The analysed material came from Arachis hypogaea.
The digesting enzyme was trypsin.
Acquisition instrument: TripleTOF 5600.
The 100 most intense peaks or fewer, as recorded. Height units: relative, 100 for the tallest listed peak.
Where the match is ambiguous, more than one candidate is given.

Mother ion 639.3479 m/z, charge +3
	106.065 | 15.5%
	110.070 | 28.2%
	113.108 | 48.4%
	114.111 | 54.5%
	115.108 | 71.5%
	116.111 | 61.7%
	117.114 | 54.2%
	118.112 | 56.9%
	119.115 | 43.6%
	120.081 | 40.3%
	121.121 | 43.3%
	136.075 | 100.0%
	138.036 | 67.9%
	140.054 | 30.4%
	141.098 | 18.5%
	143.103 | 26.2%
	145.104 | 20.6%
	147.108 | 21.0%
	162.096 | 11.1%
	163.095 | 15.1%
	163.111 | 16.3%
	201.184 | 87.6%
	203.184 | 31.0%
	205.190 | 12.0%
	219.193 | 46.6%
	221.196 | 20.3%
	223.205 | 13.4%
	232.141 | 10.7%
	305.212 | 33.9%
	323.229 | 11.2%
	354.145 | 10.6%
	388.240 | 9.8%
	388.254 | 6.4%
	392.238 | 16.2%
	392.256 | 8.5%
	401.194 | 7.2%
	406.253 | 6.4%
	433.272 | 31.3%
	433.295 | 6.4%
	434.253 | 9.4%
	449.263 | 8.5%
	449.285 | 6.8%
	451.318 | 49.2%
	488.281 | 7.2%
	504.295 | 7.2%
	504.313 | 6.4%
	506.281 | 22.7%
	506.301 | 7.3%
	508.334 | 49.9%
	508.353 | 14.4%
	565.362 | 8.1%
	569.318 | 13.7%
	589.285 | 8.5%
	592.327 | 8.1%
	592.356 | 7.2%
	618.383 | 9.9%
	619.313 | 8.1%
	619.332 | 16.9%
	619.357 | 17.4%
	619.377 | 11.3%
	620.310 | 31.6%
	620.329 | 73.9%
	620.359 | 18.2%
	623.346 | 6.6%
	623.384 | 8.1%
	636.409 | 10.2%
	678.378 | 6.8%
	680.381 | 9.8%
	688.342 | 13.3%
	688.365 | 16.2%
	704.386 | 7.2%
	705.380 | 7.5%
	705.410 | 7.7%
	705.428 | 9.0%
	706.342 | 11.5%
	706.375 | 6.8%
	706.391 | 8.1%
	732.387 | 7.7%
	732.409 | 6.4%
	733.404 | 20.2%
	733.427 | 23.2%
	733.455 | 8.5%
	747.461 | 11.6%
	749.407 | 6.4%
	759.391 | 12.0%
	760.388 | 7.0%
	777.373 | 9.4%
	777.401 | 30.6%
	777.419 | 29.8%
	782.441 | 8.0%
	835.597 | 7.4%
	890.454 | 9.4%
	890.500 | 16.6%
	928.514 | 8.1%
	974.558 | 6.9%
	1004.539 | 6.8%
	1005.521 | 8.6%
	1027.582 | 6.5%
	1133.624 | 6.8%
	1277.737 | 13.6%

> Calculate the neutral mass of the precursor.
1915.022 Da, the result of (m/z minus 1.00728) times 3.

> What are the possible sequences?
[+304.2054]-QADSALNEFQGK[+304.2054]
ID confidence: 0.99
Could also be: none

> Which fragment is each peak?
451.32 [y1], 508.33 [y2], 636.41 [y3], 392.24 [y4 2+], 433.27 [b1], 504.31 [b2], 619.33 [b3], 777.40 [b5], 890.50 [b6], 1004.54 [b7], 619.38 [y3-NH3], 688.37 [b4-H2O], 759.39 [b5-H2O], 749.41 [a5], 305.21 [cleaved tag], 113.11 [tag reporter], 114.11 [tag reporter], 115.11 [tag reporter], 116.11 [tag reporter], 117.11 [tag reporter], 118.11 [tag reporter], 119.12 [tag reporter], 121.12 [tag reporter], 760.39 [b5-H2O iso1]